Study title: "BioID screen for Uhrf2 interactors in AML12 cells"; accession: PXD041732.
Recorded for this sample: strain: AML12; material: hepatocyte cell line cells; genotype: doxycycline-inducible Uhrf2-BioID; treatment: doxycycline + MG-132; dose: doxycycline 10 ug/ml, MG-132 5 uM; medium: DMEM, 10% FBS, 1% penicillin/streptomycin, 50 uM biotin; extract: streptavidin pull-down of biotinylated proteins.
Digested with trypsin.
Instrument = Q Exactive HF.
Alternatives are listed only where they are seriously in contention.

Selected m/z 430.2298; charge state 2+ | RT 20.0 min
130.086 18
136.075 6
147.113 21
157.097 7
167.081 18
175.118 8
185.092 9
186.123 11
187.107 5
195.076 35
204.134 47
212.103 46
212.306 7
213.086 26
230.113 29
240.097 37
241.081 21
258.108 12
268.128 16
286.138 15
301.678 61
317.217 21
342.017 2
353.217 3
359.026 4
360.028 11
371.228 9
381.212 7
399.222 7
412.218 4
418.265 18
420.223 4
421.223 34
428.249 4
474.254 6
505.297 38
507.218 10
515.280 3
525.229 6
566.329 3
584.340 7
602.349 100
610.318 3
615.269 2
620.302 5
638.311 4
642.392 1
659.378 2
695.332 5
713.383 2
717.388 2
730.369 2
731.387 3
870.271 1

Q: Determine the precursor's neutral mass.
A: The m/z less the proton mass (1.00728), all multiplied by 2, is 858.445 Da.

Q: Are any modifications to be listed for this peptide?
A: No.

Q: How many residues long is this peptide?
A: Number of residues: 8.

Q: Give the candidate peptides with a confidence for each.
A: QEPSTLGK (confident, 99%)

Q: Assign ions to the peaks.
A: 147.11 is y1, 204.13 is y2, 317.22 is y3, 418.27 is y4, 505.30 is y5, 602.35 is y6, 301.68 is y6++, 731.39 is y7, 258.11 is b2, 130.09 is y1-NH3, 186.12 is y2-H2O, 187.11 is y2-NH3, 584.34 is y6-H2O, 713.38 is y7-H2O, 240.10 is b2-H2O, 241.08 is b2-NH3, 525.23 is b5-H2O, 638.31 is b6-H2O, 695.33 is b7-H2O, 230.11 is a2, 421.22 is precursor-H2O++, 157.10 is int(PS-CO), 167.08 is int(PS-H2O), 185.09 is int(PS), 268.13 is int(PST-H2O), 286.14 is int(PST), 399.22 is int(PSTL)

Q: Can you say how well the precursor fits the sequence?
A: Calculated m/z: 430.2296; error: +0.4 ppm.